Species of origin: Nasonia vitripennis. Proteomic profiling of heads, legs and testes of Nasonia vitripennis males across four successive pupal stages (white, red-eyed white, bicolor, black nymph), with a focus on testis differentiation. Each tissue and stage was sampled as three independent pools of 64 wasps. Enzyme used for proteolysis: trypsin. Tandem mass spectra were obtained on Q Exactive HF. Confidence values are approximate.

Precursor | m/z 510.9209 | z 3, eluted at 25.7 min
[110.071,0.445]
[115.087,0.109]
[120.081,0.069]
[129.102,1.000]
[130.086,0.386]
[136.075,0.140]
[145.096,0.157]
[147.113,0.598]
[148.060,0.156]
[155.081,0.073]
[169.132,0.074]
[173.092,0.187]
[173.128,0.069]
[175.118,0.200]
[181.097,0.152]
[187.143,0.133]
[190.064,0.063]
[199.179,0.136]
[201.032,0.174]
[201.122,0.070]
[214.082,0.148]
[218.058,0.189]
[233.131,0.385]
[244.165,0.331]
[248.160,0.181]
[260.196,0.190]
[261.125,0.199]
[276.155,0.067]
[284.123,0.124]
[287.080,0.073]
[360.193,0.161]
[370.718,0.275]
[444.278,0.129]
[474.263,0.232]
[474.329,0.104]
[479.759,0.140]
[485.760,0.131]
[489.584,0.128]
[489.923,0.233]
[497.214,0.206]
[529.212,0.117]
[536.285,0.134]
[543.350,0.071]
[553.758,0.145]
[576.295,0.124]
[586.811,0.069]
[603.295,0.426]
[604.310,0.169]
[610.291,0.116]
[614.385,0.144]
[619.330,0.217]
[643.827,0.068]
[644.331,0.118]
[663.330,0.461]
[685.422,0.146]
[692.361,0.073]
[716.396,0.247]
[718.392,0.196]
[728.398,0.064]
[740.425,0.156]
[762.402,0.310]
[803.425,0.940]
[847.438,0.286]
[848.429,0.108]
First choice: M[Oxidation]PNTTTEHELLTK (firm, 99%)
Modified residues: oxidation on M1; Monoisotopic mass: 1529.7396 Da; Precursor error: +0.9 ppm; Precursor neutral mass: 1529.741 Da
Annotation: 110.071 = imm(H), 129.102 = y1-H2O+, 130.086 = y1-NH3+, 147.113 = y1+, 181.097 = b2-CH4SO+, 248.160 = y2+, 370.718 = y6++, 474.329 = y4+, 485.760 = y8++, 489.584 = precursor-CH4SO+++, 529.212 = b9++, 536.285 = y9++, 586.811 = y10++, 643.827 = y11++, 692.361 = y12++, 740.425 = y6+
Likely interfering peptide: GKKEDSPTAAVSLPK, charge 3, m/z 509.95; its peaks: 244.165 = y2+, 444.278 = y4+, 543.350 = y5+, 614.385 = y6+, 685.422 = y7+